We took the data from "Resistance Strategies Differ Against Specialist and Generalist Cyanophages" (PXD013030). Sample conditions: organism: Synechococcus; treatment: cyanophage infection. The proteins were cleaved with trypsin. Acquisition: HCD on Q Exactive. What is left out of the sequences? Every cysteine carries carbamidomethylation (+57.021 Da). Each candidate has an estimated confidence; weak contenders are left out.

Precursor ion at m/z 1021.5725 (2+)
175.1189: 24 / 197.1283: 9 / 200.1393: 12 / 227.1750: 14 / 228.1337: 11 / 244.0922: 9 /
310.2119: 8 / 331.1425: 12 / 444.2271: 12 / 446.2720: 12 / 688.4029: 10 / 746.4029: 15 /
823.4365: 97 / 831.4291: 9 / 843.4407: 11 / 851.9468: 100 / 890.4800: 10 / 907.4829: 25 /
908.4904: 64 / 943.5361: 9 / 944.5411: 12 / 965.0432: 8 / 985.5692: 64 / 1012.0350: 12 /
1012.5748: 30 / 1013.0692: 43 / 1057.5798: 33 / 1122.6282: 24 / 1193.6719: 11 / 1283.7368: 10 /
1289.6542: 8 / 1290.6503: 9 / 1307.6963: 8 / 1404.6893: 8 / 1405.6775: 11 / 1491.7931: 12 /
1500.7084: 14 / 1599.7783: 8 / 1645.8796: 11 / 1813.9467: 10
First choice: LLLGPGPSNAHPTVLEALSR
Confidence: 0.99
Alternative assignments: none close
Mods: none | Chemical formula: C91H152N26O27 | Theoretical neutral mass: 2041.1320 Da | Mass error: -0.8 ppm | Observed mass: 2041.130 Da | Order not shown by the fragments: P5-G6, P7-S8, P12-V14, L15-E16, A17-S19
Explained peaks: 175.1189: y1+, 446.2720: y4+, 688.4029: y6+, 985.5692: y9+, 1122.6282: y10+, 1193.6719: y11+, 1307.6963: y12+, 1491.7931: y14+, 746.4029: y14++, 1645.8796: y16+, 823.4365: y16++, 851.9468: y17++, 908.4904: y18++, 965.0432: y19++, 227.1750: b2+, 1057.5798: b11+, 843.4407: y17-NH3++, 1012.5748: precursor-H2O++, 1013.0692: precursor-NH3++